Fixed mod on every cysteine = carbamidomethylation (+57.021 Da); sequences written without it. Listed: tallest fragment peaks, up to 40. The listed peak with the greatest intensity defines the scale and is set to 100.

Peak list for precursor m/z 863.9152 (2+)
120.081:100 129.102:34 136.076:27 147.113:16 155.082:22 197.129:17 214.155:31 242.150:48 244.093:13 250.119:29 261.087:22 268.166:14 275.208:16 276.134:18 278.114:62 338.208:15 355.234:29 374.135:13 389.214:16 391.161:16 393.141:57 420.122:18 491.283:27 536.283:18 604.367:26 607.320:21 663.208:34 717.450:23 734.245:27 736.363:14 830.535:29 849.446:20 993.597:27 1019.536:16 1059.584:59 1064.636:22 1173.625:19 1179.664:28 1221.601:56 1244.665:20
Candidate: NYDLPGDFLSEELSK
Certainty: 0.90
Formula: C77H115N17O28
Precursor mass error: +3.5 ppm
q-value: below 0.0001
Protein match: E3 UFM1-protein ligase 1 (ufl1, A0A8C4GM53)
Residues the ladder does not order: N1-Y2, P5-S14
Identified fragments:
- imm F, 120.081
- y1-H2O, 129.102
- imm Y, 136.076
- y1, 147.113
- a2, 250.119
- b2-NH3, 261.087
- int. LPG, 268.166
- b2, 278.114
- b3, 393.141
- y11, 1221.601

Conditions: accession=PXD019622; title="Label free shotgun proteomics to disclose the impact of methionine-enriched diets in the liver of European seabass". Biological source: Dicentrarchus labrax. Sample details: material: liver; time: 85 days of feeding. Proteins were digested with trypsin. The instrument was Q Exactive.